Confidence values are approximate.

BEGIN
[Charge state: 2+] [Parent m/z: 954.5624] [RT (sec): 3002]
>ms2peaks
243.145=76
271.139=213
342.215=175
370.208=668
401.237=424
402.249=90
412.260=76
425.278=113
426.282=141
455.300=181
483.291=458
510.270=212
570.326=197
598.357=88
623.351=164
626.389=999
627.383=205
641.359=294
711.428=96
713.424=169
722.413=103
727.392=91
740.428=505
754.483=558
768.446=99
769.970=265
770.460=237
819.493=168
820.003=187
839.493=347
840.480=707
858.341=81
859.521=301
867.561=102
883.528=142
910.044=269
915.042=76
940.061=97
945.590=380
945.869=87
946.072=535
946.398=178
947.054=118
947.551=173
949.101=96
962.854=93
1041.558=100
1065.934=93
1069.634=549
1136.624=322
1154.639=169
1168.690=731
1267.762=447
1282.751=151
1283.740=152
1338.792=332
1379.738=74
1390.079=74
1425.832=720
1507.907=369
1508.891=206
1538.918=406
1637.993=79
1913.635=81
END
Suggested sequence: AAGAVISAVVDSIKPKPITA
Probability: 0.99
Modified residues: none
Molecular formula: C86H150N22O26
Mass error: +0.6 ppm
Matched intensity: 69%
Peak annotations: y6 at 626.389; y11 at 1168.690; y14 at 1425.832; b5 at 370.208; y7 at 754.483; y10 at 1069.634; b9 at 740.428; b6 at 483.291; y12 at 1267.762; y4 at 401.237; y15 at 1538.918; b16 at 1507.907; b10 at 839.493; y13 at 1338.792; b13-18 at 1136.624; b18^2 at 859.521; b8 at 641.359; b19^2 at 910.044; y15^2 at 769.970; b4 at 271.139; b7 at 570.326; a6 at 455.300; a5 at 342.215; y14^2 at 713.424; b13 at 1154.639; y16^2 at 819.493; b8-18 at 623.351; b14 at 1282.751; y18^2 at 883.528; b9-18 at 722.413; y8 at 867.561; b12 at 1041.558; y16 at 1637.993; a4 at 243.145

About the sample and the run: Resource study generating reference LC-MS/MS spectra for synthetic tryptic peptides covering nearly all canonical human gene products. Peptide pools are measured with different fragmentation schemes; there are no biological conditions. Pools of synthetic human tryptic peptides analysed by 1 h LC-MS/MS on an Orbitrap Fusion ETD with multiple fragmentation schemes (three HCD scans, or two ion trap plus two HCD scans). Recorded for this sample: run type: standard. MS/MS fragmentation: HCD. No biological sample was used; the peptides were synthesised.